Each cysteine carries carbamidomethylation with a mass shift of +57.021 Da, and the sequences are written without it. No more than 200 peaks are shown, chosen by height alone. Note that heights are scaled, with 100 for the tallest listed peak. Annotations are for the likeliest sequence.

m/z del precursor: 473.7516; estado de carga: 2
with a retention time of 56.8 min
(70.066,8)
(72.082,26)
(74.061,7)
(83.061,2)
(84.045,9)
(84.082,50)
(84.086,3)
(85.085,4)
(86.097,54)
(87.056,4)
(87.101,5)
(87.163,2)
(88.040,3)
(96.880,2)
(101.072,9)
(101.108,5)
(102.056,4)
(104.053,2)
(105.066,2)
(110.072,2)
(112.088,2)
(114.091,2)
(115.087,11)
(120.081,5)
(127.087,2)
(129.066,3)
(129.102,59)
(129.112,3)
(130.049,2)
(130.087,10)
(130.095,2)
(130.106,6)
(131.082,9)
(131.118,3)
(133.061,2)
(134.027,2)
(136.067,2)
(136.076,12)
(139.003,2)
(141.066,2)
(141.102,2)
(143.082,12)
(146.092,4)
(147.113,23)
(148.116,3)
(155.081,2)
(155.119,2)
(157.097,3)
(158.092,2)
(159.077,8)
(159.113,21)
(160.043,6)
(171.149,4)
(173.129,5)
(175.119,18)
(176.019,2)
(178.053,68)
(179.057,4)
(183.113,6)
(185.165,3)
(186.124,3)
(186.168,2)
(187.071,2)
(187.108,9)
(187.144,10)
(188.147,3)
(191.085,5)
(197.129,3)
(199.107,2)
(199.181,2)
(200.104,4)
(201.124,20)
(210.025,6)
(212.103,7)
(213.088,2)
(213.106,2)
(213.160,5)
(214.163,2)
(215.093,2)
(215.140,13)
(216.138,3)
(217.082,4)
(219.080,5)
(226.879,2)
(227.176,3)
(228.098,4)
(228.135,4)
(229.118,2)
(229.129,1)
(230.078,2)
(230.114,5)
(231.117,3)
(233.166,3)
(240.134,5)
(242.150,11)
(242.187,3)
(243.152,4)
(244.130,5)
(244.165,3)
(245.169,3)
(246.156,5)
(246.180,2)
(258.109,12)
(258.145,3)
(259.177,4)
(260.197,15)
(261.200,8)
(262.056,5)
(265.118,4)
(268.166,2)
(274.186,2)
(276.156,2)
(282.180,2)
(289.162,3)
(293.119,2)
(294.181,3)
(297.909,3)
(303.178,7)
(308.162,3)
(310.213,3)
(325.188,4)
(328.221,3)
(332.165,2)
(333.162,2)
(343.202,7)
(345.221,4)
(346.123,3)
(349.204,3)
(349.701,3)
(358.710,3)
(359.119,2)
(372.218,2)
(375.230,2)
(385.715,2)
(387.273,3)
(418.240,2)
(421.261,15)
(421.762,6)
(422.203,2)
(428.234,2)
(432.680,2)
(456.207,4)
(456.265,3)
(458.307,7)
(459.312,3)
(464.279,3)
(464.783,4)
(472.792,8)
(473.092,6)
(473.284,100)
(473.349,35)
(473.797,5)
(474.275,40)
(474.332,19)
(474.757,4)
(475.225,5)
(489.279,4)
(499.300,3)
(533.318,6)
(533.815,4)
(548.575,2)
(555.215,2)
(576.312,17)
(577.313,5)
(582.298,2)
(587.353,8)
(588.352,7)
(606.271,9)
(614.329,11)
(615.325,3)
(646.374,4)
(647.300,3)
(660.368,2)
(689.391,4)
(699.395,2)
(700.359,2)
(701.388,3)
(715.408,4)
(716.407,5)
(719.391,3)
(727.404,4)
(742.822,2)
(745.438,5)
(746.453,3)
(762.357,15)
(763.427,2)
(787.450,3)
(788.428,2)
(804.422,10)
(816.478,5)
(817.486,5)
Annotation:
y1: 175.12
y4: 489.28
y5: 576.31
y6: 689.39
y7: 804.42
b2: 143.08
b3: 258.11
y1-NH3: 158.09
a2: 115.09
a3: 230.11
immonium V: 72.08
immonium T: 74.06
immonium L/I: 86.10
immonium N: 87.06
immonium D: 88.04
immonium R-NH3: 112.09
immonium R: 129.11
immonium L/I 13C: 87.10
y5 13C: 577.31
Putative peptide: AADISNVTR (confident)
Calculated monoisotopic mass: 945.4880 Da | Explained intensity: 16% | Cleavages seen: 5 of 8 | Protein's organism: Saccharomyces cerevisiae | Order taken from the database: N6-T8

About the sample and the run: Taxon: Saccharomyces cerevisiae. Conditions of this sample: treatment: anti-FLAG pull-down (bait Xrn1-FLAG); extract: SDS-PAGE in-gel tryptic digest. The proteins underwent trypsin digestion. Instrument: Q Exactive, HCD.